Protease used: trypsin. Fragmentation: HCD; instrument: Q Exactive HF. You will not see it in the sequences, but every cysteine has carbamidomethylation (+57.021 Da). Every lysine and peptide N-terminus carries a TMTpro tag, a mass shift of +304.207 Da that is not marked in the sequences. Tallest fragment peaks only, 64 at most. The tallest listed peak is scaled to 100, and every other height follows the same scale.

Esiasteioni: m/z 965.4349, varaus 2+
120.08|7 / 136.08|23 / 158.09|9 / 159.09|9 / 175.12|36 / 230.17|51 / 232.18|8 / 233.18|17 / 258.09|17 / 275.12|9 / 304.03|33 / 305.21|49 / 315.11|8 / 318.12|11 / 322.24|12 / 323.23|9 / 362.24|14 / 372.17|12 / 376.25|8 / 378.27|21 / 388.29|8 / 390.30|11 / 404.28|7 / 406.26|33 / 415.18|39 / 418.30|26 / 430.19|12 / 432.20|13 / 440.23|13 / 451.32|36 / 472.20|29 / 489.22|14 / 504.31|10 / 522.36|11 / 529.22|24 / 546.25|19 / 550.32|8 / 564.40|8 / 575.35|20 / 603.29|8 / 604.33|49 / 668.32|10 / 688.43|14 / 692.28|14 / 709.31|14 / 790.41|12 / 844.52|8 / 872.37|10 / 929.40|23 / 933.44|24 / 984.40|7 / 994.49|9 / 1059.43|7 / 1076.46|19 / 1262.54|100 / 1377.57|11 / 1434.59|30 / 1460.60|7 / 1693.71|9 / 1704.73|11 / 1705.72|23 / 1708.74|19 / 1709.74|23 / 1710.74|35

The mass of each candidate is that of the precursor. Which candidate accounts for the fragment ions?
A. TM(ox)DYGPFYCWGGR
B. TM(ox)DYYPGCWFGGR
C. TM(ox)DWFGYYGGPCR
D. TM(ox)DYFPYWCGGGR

Answer C: TM(ox)DWFGYYGGPCR. Matched b and y ion counts: 5 for A, 5 for B, 12 for C and 6 for D.

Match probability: 0.99
Peak labels:
m/z 175.12: y1
m/z 432.20: y3
m/z 489.22: y4
m/z 546.25: y5
m/z 709.31: y6
m/z 872.37: y7
m/z 929.40: y8
m/z 1076.46: y9
m/z 1262.54: y10
m/z 1377.57: y11
m/z 406.26: b1
m/z 668.32: b3
m/z 158.09: y1-NH3
m/z 318.12: y2-NH3
m/z 415.18: y3-NH3
m/z 472.20: y4-NH3
m/z 529.22: y5-NH3
m/z 692.28: y6-NH3
m/z 1059.43: y9-NH3
m/z 1460.60: y12-CH4SO
m/z 604.33: b3-CH4SO
m/z 790.41: b4-CH4SO
m/z 994.49: b6-CH4SO
m/z 378.27: a1
m/z 933.44: precursor-CH4SO++
m/z 258.09: int PC
m/z 315.11: int GPC
m/z 120.08: F immonium
m/z 136.08: Y immonium
m/z 159.09: W immonium
m/z 305.21: tag ion